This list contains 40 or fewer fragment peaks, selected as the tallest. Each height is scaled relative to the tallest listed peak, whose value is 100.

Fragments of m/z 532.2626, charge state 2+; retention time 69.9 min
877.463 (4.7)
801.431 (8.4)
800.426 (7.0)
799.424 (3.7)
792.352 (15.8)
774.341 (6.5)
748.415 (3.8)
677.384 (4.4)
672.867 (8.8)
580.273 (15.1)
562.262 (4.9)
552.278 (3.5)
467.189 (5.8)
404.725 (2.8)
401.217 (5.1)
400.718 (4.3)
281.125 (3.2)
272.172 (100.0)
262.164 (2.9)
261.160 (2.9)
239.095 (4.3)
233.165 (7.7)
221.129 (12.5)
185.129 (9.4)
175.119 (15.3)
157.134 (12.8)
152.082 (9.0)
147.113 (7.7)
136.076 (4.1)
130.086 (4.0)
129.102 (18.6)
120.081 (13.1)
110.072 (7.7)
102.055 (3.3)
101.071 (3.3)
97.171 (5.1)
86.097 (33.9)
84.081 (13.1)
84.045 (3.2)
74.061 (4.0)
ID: [Acetyl]-HTDAIPDPR
ID confidence: 0.75
Other contenders: anything else, probability 0.25
Neutral mass: 1062.511 Da
Assigned peaks: Imm-T at 74.061, Imm-L/I at 86.097, Imm-H at 110.072, a1 at 152.082, int(AI-CO) at 157.134, y1 at 175.119, int(AI) at 185.129, y2 at 272.172, b2 at 281.125, b4 at 467.189, a5 at 552.278, b5-H2O at 562.262, b5 at 580.273, b7-H2O at 774.341, b7 at 792.352

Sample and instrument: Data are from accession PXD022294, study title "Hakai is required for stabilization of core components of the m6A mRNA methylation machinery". Organism of origin: Drosophila melanogaster. The sample: strain: S2R+; material: cells; genotype: control knockdown (lacZ dsRNA). The peptides come from proteins digested with trypsin. The mass spectrometer used was Q Exactive Plus, with HCD as the fragmentation method.